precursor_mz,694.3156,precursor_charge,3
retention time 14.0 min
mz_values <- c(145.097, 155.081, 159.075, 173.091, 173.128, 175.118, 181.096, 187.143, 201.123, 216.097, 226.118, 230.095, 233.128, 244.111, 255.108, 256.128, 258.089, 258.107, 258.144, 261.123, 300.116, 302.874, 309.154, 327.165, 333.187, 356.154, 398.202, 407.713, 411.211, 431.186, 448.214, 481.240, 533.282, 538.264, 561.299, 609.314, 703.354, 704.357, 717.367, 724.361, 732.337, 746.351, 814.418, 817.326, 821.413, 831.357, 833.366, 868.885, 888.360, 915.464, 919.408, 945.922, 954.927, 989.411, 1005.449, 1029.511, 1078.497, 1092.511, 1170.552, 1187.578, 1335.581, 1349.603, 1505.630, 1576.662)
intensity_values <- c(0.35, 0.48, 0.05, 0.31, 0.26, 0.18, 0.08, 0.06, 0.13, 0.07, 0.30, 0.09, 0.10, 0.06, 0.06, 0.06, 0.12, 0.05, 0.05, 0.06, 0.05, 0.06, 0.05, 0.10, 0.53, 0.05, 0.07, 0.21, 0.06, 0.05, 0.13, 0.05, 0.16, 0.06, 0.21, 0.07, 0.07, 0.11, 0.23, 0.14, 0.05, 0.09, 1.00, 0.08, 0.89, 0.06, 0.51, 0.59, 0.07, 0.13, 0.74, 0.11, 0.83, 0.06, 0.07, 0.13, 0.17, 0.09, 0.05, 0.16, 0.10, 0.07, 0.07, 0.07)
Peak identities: 145.097 = a2, 155.081 = b2-H2O, 159.075 = internal AS, 173.091 = b2, 175.118 = y1, 216.097 = y4-NH3²⁺, 226.118 = b3-H2O, 230.095 = internal PC[+57.0215]-CO, 233.128 = internal PY-CO, 258.089 = internal PC[+57.0215], 261.123 = internal PY, 327.165 = b4-H2O, 333.187 = y3, 398.202 = b5-H2O, 411.211 = y7²⁺, 431.186 = y4-NH3, 448.214 = y4, 561.299 = y5, 724.361 = y6, 821.413 = y7, 833.366 = y13²⁺, 868.885 = y14²⁺, 919.408 = y15²⁺, 945.922 = y16-H2O²⁺, 954.927 = y16²⁺, 1005.449 = y17²⁺, 1078.497 = y9, 1335.581 = y11
First choice: ATATAC[+71.0371]RPC[+57.0215]PC[+57.0215]PYIDASR
Posterior probability: 75%
Precursor neutral mass: 2079.925 Da

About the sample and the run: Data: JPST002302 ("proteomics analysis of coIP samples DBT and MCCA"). Taxonomy: Mus musculus. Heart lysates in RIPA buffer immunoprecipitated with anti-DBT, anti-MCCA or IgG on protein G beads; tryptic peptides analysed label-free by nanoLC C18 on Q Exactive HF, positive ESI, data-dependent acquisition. Experimental condition: genotype: wild type; treatment: anti-MCCA antibody pull-down. Protease used: trypsin. The technique used to fragment the peptides was HCD.